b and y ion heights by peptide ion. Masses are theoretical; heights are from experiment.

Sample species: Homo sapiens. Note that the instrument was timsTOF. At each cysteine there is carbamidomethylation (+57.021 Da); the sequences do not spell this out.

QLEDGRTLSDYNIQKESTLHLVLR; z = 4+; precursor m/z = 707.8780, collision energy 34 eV
<pre>
[242.150 20] = b2
[319.211 72] = y5++
[371.193 37] = b3
[387.271 27] = y3
[426.277 46] = y7++
[469.793 24] = y8++
[486.219 36] = b4
[500.355 52] = y4
[500.757 47] = b9++
[534.314 57] = y9++
[598.362 42] = y10++
[637.414 100] = y5
[662.391 36] = y11++
[696.823 41] = b12++
[718.933 43] = y12++
[750.498 36] = y6
[775.954 59] = y13++
[800.390 36] = b7
[817.394 40] = b14++
[851.546 45] = y7
[857.486 16] = y14++
[913.474 18] = b8
[914.999 51] = y15++
[938.578 28] = y8
[945.963 21] = b16++
[958.515 59] = y16++
[989.479 12] = b17++
[1000.506 23] = b9
[1040.003 53] = b18++
[1067.621 41] = y9
[1115.533 5] = b10
[1195.716 24] = y10
[1392.639 5] = b12
</pre>

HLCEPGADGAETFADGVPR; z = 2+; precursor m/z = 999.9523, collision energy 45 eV
<pre>
[251.150 68] = b2
[411.181 18] = b3
[428.262 38] = y4
[540.224 70] = b4
[614.326 25] = y6
[694.298 77] = b6
[761.394 15] = y7
[765.335 34] = b7
[862.442 16] = y8
[880.362 16] = b8
[991.484 36] = y9
[1119.543 20] = y11
[1137.463 31] = b11
[1234.570 37] = y12
[1305.607 23] = y13
[1459.681 100] = y15
[1571.643 39] = b15
[1588.724 44] = y16
</pre>

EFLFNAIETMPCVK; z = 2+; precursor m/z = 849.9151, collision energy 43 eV
<pre>
[277.118 78] = b2
[390.202 92] = b3
[406.212 22] = y3
[503.265 100] = y4
[537.271 8] = b4
[634.305 44] = y5
[651.314 38] = b5
[722.351 61] = b6
[735.353 95] = y6
[835.435 7] = b7
[864.395 83] = y7
[977.479 63] = y8
[1048.517 71] = y9
[1162.559 34] = y10
[1293.618 27] = b11
[1309.628 26] = y11
[1422.712 30] = y12
</pre>